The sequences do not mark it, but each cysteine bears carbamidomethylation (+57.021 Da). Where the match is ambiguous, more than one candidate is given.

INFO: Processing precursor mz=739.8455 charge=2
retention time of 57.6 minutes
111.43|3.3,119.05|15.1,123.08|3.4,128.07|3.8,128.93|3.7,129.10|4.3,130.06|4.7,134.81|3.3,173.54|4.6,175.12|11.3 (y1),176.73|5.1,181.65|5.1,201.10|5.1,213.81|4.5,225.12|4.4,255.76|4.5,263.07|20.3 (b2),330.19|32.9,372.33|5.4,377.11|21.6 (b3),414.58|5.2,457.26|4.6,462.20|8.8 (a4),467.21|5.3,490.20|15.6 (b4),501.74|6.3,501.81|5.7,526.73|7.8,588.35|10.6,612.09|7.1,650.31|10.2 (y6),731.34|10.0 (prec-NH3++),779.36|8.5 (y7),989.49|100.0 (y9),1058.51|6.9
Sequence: M(ox)DNLPIESAESTR
Reliability: confident, 99%
Modifications: oxidation on M1
Calculated mass: 1477.6719 Da
Error: +3.1 ppm
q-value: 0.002
Organism: Mycobacterium tuberculosis
Observed mass: 1477.676 Da

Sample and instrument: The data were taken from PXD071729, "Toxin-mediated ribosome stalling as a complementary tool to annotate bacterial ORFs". Sample: Mycobacterium tuberculosis H37Rv. Cleavage enzyme: trypsin. MS used: Orbitrap Eclipse.